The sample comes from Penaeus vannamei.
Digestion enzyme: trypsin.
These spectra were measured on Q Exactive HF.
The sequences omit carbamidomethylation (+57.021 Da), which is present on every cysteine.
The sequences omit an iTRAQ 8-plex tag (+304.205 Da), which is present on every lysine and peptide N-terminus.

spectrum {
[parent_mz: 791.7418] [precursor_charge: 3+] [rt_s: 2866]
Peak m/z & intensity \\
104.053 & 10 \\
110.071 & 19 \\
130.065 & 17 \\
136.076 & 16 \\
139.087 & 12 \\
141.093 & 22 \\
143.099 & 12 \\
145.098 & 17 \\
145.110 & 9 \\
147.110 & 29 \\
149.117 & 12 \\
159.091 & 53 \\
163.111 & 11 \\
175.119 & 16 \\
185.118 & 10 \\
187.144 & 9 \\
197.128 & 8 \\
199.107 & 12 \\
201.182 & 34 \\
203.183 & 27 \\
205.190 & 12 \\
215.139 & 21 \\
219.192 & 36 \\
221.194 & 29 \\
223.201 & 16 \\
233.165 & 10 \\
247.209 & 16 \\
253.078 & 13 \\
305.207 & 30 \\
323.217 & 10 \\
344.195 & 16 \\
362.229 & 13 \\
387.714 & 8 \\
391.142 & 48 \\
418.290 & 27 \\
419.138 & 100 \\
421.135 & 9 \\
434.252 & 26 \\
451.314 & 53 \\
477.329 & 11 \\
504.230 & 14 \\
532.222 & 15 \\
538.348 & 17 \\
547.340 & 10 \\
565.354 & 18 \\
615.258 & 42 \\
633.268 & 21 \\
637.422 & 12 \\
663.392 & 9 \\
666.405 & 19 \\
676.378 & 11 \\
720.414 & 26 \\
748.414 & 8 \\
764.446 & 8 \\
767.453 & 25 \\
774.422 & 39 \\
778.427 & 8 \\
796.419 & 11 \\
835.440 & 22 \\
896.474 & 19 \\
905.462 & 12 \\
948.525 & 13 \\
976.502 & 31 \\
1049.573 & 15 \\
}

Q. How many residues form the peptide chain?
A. Number of residues: 16.

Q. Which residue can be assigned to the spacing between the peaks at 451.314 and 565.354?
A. The observed gap, 114.040, agrees with the residue mass of asparagine (N), 114.043.

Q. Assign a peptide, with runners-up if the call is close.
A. GPLSDMAIDDTWTTNK
Confidence: firm, 99%

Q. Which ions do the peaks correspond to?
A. 451.31 y1+; 159.09 imm W; 774.42 b5+; 976.50 b7+; 305.21 cleaved tag; 767.45 y4+; 666.41 y3+; 565.35 y2+; 362.23 b1+; 905.46 b6+; 104.05 imm M

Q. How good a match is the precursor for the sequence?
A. The m/z should be 791.7454 in theory, so the error is -4.5 ppm.